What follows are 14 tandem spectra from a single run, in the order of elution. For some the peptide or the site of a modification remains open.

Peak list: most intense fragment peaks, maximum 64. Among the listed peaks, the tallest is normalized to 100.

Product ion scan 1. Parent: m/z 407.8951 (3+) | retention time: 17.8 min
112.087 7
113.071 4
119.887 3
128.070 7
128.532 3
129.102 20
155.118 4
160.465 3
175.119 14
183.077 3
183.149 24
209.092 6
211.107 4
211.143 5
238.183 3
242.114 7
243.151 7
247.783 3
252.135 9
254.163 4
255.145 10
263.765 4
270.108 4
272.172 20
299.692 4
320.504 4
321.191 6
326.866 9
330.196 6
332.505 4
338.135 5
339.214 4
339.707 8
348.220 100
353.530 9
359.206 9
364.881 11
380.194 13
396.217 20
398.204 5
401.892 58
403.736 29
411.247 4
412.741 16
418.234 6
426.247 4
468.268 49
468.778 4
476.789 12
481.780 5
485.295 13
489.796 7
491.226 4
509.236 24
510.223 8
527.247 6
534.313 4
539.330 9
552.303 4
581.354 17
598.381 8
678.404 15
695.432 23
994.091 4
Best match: [Delta:H(2)C(2)]-ENKEPIGRPR
Chance of being right: 0.90
Not ruled out: -
Mods: an acetaldehyde adduct on the N-terminus; Mass error: +0.7 ppm
Fragment matches:
348.220 y6^2+
401.892 precursor-H2O^3+
468.268 y4-NH3
403.736 y7-H2O^2+
183.149 int PI-CO
509.236 b4-H2O
695.432 y6
272.172 y2
581.354 y5-NH3
412.741 y7^2+
678.404 y6-NH3
175.119 y1
380.194 b3-H2O
485.295 y4
476.789 y8^2+
255.145 y2-NH3
598.381 y5
510.223 b4-NH3
339.707 y6-NH3^2+
242.114 a2
128.070 a1
112.087 immonium R-NH3
243.151 y4^2+
527.247 b4
211.143 int PI
398.204 b3
411.247 y3-NH3
270.108 b2
299.692 y5^2+
254.163 y2-H2O

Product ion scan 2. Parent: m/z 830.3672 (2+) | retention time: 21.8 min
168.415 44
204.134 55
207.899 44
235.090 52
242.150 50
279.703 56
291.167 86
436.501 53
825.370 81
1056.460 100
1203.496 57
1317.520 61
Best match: AAVTNM[Oxidation]SGSGDNFTSGK
Chance of being right: 0.90
Not ruled out: -
Mods: oxidation on M6; Mass error: -0.5 ppm; Specificity: one end was not made by the enzyme
Fragment matches:
1056.460 y11
291.167 y3
825.370 y8
1203.496 y12
204.134 y2
242.150 b3

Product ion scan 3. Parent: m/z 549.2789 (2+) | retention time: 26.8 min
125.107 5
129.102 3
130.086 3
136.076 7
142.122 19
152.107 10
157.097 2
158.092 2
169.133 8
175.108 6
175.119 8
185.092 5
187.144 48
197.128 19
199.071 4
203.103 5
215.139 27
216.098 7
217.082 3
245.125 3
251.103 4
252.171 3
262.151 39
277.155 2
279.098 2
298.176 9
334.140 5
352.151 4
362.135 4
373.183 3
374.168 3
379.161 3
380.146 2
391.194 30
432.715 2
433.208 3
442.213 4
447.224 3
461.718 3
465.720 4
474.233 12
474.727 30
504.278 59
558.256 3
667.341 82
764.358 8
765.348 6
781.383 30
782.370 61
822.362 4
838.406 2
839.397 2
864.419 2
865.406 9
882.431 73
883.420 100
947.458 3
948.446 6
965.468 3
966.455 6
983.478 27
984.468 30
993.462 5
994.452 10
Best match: LTTN[Deamidated]YLESR
Chance of being right: 0.95
Not ruled out: -
Mods: deamidation on N4; Mass error: +2.9 ppm
Fragment matches:
883.420 y7
667.341 y5
782.370 y6
504.278 y4
187.144 a2
262.151 y2
984.468 y8
391.194 y3
215.139 b2
197.128 b2-H2O
865.406 y7-H2O
298.176 b3-H2O
175.119 y1
764.358 y6-H2O
136.076 immonium Y
966.455 y8-H2O
765.348 y6-NH3
175.108 int TT-CO
203.103 int TT
185.092 int TT-H2O
251.103 int N[Deamidated]Y-CO
362.135 int TN[Deamidated]Y-H2O
442.213 y7^2+
199.071 int TN[Deamidated]-H2O
373.183 y3-H2O
217.082 int TN[Deamidated]
433.208 y7-H2O^2+
374.168 y3-NH3
245.125 y2-NH3
380.146 int TN[Deamidated]Y
279.098 int N[Deamidated]Y
277.155 int YL
158.092 y1-NH3

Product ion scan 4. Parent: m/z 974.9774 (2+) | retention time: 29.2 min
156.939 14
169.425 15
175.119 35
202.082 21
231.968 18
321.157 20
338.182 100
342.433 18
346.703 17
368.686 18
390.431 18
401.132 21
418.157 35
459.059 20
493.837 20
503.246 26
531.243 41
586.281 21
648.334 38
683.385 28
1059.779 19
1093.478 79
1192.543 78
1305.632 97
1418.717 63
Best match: NSTDIILVNTN[Deamidated]DKTEDR
Chance of being right: 0.50
Not ruled out: NSTDIILVN[Deamidated]TNDKTEDR, 0.40
The site of the modification is ambiguous.
Fragment matches (top candidate):
1305.632 y11
1093.478 y9
1192.543 y10
1418.717 y12
531.243 b5
648.334 y5
418.157 b4
175.119 y1
503.246 a5
202.082 b2
401.132 b4-NH3

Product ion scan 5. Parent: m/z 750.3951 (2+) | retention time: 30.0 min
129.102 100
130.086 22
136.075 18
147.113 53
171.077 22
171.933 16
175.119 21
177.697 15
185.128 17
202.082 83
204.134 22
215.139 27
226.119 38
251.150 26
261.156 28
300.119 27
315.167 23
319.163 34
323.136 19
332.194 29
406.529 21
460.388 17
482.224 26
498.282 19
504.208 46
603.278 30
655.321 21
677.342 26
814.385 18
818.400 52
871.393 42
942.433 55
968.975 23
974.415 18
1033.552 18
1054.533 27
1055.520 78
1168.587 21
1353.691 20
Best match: AIFH[Carbamidomethyl]ETDALIANK
Chance of being right: 0.70
Not ruled out: -
Fragment matches:
129.102 y1-H2O
1055.520 b9
942.433 b8
147.113 y1
871.393 b7
332.194 b3
261.156 y2
677.342 b12^2+
315.167 y3-NH3
130.086 y1-NH3
1168.587 b10
655.321 b5
1353.691 b12
185.128 b2

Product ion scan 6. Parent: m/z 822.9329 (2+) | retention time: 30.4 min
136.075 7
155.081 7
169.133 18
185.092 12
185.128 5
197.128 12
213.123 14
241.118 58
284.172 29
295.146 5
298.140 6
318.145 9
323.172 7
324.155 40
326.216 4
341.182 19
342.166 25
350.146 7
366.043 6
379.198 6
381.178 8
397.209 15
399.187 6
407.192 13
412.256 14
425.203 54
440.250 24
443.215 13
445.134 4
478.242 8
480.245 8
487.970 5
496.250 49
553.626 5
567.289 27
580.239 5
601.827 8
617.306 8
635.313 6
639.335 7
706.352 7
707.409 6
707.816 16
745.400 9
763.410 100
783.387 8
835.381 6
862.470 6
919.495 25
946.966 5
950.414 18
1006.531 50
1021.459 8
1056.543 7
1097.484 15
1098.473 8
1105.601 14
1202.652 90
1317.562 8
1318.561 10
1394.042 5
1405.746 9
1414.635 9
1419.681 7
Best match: [Delta:H(2)C(2)]-VDTTPVSGVPVAPDHK
Chance of being right: 0.90
Not ruled out: -
Mods: an acetaldehyde adduct on the N-terminus; Mass error: -0.4 ppm
Fragment matches:
763.410 y7
1202.652 y12
241.118 b2
425.203 b4-H2O
1006.531 y10
496.250 y4
324.155 b3-H2O
284.172 y2
567.289 y5
342.166 b3
919.495 y9
440.250 int PVSGV
341.182 int PVSG
169.133 int PV-CO
213.123 a2
1105.601 y11
443.215 b4
197.128 int PV
745.400 y7-H2O
480.245 int PVAPD
601.827 y12^2+
783.387 b8
617.306 int PVAPDH
478.242 y4-H2O
639.335 b6
350.146 int PDH
862.470 y8

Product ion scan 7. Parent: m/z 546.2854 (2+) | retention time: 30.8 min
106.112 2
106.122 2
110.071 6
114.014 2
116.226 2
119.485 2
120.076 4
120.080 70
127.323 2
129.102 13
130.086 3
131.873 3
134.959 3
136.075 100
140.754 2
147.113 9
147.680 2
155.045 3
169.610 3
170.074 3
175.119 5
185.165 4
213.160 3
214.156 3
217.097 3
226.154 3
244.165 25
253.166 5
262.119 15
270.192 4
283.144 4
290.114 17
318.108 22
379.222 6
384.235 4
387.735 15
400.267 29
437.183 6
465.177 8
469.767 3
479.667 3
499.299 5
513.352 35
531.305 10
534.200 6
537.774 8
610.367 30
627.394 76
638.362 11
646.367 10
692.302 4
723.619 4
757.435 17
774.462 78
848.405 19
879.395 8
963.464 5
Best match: GD[Dehydrated]YFNIRPK
Chance of being right: 0.85
Not ruled out: -
Mods: dehydration on D2; Mass error: +0.2 ppm
Fragment matches:
136.075 immonium Y
774.462 y6
627.394 y5
120.080 immonium F
513.352 y4
610.367 y5-NH3
400.267 y3
244.165 y2
318.108 b3
848.405 b7
290.114 a3
757.435 y6-NH3
387.735 y6^2+
262.119 int FN
129.102 y1-H2O
531.305 int FNIR
147.113 y1
537.774 precursor-NH3^2+
465.177 b4
437.183 a4
379.222 y6-NH3^2+
692.302 b6
384.235 int NIR
270.192 int IR
155.045 b2
130.086 y1-NH3
226.154 y2-H2O

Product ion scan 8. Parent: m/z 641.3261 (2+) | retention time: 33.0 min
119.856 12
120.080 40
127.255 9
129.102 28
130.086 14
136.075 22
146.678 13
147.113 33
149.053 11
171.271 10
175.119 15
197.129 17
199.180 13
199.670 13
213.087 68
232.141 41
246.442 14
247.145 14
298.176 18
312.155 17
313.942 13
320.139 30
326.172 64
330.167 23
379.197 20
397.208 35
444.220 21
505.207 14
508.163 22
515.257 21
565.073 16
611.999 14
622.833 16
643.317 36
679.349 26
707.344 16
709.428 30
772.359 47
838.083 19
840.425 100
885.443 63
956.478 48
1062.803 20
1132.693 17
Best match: [Delta:H(2)C(2)]-EGLALEQAPDGR
Chance of being right: 0.90
Not ruled out: -
Mods: an acetaldehyde adduct on the N-terminus; Mass error: +1.2 ppm
Fragment matches:
213.087 b2
326.172 b3
885.443 y8
956.478 y9
772.359 y7
232.141 y2
643.317 y6
397.208 b4
515.257 y5
444.220 y4
379.197 b4-H2O
298.176 a3
175.119 y1

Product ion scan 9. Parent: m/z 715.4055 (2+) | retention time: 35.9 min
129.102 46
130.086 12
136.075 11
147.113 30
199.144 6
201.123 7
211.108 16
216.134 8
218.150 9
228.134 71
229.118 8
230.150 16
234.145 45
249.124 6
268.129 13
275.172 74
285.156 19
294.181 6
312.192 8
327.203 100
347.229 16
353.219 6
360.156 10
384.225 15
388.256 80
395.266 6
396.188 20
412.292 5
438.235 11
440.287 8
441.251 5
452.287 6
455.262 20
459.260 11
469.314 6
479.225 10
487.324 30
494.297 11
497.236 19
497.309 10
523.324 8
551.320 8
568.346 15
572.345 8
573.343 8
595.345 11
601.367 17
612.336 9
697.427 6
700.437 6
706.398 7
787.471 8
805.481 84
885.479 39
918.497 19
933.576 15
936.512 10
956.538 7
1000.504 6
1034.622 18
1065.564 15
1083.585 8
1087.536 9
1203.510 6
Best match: INGQ[Ammonia-loss]TKPITFLSK
Chance of being right: 0.70
Not ruled out: IN[Ammonia-loss]GQTKPITFLSK, 0.05
The site of the modification is ambiguous.
Fragment matches (top candidate):
327.203 int TKP
805.481 y7
228.134 b2
129.102 y1-H2O
234.145 y2
147.113 y1
396.188 b4
497.236 b5
285.156 b3
918.497 b9-H2O
1034.622 y9
211.108 b2-NH3
230.150 int TK
347.229 y3
933.576 y8
1065.564 b10-H2O
268.129 b3-NH3
130.086 y1-NH3
438.235 int Q[Ammonia-loss]TKP
459.260 int PITF
494.297 y4
595.345 y5
936.512 b9
479.225 b5-H2O
216.134 y2-H2O
312.192 int PIT
572.345 int PITFL
1083.585 b10
787.471 y7-H2O
440.287 int TKPI
201.123 int LS
706.398 precursor-H2O^2+
294.181 int PIT-H2O
249.124 int TF

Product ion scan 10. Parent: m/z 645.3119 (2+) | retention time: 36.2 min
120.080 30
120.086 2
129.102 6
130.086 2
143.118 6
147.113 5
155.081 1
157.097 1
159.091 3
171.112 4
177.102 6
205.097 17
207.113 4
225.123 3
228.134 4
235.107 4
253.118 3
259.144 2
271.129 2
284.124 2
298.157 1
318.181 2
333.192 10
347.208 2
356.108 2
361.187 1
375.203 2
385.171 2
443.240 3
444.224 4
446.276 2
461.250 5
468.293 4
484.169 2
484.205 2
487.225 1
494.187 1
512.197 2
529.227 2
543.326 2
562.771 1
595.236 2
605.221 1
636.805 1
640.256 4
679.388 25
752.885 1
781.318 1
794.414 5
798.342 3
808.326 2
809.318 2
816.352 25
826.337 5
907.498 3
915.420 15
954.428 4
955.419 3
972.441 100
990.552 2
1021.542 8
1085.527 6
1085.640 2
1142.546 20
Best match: FGIGVD[Dehydrated]EEQWK
Chance of being right: 0.45
Not ruled out: FGIGVDE[Dehydrated]EQWK, 0.20; FGIGVDEE[Dehydrated]QWK, 0.20
The site of the modification is ambiguous.
Fragment matches (top candidate):
972.441 y8
120.080 immonium F
816.352 y6
1142.546 y10
205.097 b2
915.420 y7
333.192 y2
1085.527 y9
143.118 int GI-CO
129.102 y1-H2O
177.102 a2
147.113 y1
461.250 y3
171.112 int GI
228.134 int GIG
444.224 y3-NH3
954.428 y8-H2O
798.342 y6-H2O
955.419 y8-NH3
159.091 immonium W
443.240 y3-H2O
318.181 b3
130.086 y1-NH3
347.208 a4
484.169 int D[Dehydrated]EEQ
375.203 b4
356.108 int D[Dehydrated]EE
562.771 y10-H2O^2+
157.097 int GV

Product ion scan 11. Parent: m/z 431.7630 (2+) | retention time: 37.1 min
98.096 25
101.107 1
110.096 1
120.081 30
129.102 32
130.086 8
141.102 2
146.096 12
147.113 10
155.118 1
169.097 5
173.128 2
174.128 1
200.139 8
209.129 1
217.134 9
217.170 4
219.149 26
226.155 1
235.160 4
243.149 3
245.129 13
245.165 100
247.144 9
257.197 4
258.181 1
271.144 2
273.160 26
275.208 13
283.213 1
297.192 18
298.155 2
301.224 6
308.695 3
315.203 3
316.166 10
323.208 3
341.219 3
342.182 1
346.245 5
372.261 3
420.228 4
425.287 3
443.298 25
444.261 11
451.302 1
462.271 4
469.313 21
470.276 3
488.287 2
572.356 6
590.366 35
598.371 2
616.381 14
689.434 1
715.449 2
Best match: [Delta:H(2)C(2)]-FVFPAKK
Chance of being right: 0.40
Not ruled out: -
Fragment matches:
245.165 a2
590.366 y5
129.102 y1-H2O
120.081 immonium F
219.149 int VF-CO
273.160 b2
443.298 y4
297.192 int PAK
245.129 int FP
275.208 y2
146.096 a1
444.261 int FPAK
147.113 y1
316.166 int FPA
247.144 int VF
217.134 int FP-CO
130.086 y1-NH3
200.139 int AK
169.097 int PA
346.245 y3
420.228 b3
257.197 y2-H2O
425.287 y4-H2O
141.102 int PA-CO
258.181 y2-NH3
689.434 y6
101.107 immonium K

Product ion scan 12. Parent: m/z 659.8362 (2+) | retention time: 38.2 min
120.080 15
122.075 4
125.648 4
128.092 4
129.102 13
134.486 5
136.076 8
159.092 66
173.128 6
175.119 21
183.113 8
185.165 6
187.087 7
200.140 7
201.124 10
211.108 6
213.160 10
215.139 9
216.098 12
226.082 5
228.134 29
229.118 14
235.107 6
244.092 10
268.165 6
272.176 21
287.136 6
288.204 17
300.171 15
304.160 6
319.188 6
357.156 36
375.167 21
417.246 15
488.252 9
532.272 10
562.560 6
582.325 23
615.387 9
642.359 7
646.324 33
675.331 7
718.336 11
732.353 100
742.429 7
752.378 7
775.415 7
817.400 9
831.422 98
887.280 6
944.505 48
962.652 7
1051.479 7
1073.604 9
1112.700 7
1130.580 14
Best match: STWLVGE[Methyl]DIER
Chance of being right: 0.90
Not ruled out: -
Mods: methylation on E7; Mass error: +1.0 ppm
Fragment matches:
732.353 y6
831.422 y7
159.092 immonium W
944.505 y8
357.156 b3-H2O
175.119 y1
375.167 b3
272.176 int WL-CO
417.246 y3
300.171 int WL
1130.580 y9
229.118 int DI
213.160 int LV
201.124 int DI-CO
532.272 y4
488.252 b4
675.331 y5
185.165 int LV-CO
287.136 y2-NH3
304.160 y2

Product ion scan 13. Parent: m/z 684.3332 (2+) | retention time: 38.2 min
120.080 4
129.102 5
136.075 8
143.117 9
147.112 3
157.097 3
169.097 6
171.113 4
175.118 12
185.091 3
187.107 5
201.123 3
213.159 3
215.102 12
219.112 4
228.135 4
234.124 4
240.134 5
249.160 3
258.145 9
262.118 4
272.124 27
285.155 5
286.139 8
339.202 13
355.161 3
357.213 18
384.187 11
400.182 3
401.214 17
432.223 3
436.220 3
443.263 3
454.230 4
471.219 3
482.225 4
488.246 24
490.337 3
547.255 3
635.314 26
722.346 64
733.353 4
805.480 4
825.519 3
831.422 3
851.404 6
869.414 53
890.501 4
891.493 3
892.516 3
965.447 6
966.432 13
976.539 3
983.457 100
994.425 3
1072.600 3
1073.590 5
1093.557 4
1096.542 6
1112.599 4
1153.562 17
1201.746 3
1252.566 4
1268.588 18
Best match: VN[Deamidated]GINFSFSPER
Chance of being right: 0.99
Not ruled out: -
Mods: deamidation on N2; Mass error: +0.1 ppm
Fragment matches:
983.457 y8
722.346 y6
869.414 y7
272.124 b3
635.314 y5
488.246 y4
1268.588 y11
401.214 y3
1153.562 y10
966.432 y8-NH3
175.118 y1
215.102 b2
384.187 y3-NH3
143.117 int GI-CO
286.139 int N[Deamidated]GI
965.447 y8-H2O
1096.542 y9
851.404 y7-H2O
187.107 a2
285.155 int GIN
120.080 immonium F
171.113 int GI
228.135 int IN
234.124 int NF-CO
482.225 b5-NH3
733.353 b7
262.118 int NF
157.097 int SP-CO
400.182 int N[Deamidated]GIN
471.219 y4-NH3
185.091 int SP
432.223 int GINF

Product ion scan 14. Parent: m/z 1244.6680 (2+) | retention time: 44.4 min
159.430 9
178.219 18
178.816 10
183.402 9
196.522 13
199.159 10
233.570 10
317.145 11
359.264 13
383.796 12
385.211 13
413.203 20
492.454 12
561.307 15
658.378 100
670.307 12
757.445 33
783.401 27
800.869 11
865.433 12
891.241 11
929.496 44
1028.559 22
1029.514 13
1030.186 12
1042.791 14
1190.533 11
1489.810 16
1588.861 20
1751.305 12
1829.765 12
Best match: VINSATNTVVTNFVVGDVPSDLVK
Chance of being right: 0.90
Not ruled out: -
Mods: none; Mass error: -0.2 ppm; Specificity: one end was not made by the enzyme
Fragment matches:
658.378 y6
929.496 y9
757.445 y7
783.401 b8-H2O
1028.559 y10
413.203 int PSDL
1588.861 y15
1489.810 y14
359.264 y3
317.145 int TNT

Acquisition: The sample is from Flavobacterium johnsoniae UW101. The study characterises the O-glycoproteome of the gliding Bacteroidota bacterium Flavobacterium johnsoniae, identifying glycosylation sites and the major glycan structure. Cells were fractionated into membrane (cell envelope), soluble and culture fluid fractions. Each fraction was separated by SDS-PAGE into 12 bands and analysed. Sample conditions: strain: UW101; extract: SDS-PAGE gel bands, trypsin digest. Digestion: trypsin. Instrument | Orbitrap Fusion Lumos.